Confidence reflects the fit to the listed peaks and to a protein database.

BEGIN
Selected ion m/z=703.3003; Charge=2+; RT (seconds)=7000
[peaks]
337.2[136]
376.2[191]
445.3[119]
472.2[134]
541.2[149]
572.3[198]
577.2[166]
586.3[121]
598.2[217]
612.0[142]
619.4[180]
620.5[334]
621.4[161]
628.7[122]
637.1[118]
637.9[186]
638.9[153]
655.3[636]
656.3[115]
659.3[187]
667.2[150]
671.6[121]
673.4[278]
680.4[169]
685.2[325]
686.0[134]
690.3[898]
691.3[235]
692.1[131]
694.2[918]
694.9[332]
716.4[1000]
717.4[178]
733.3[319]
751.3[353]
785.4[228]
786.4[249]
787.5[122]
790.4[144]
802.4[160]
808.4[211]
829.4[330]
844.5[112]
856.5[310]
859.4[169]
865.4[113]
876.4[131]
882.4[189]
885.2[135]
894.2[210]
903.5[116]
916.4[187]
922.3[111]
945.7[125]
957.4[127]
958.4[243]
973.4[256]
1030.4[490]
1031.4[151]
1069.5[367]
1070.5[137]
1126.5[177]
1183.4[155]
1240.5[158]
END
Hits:
- GGGGFGGGGFGGGFGGGF - 99%
Modified residues: none
Molecular formula: C64H80N18O19
Calculated mass: 1404.5847 Da
Precursor error: +0.9 ppm
Cleavages seen: 13 of 17
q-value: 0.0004
Source protein: Keratin, type I cytoskeletal 10 (KRT10, P13645)
Protein's organism: Homo sapiens
Observed mass: 1404.586 Da
Interpreted peaks:
337.2: y4
376.2: b5
472.2: b7-H2O
541.2: y6
586.3: b9-H2O
598.2: y7
655.3: y8
656.3: y8 isotope
694.2: precursor-H2O 2+
733.3: b10-H2O
751.3: b10
790.4: b11-H2O
802.4: y9
808.4: b11
859.4: y10
865.4: b12
916.4: y11
922.3: b13
973.4: y12
1030.4: y13
1031.4: y13 isotope
1069.5: b14
1070.5: b14 isotope
1126.5: b15
1183.4: b16
1240.5: b17

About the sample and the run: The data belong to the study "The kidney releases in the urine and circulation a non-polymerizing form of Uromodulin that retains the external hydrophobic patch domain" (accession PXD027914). Origin (species): Homo sapiens. The sample: method: Orbitrap Fusion Lumos, chymotrypsin digest, CID. Proteins were proteolysed with chymotrypsin. The experiment used CID for fragmentation. Fragment masses are of low resolution, good to about 0.5 m/z.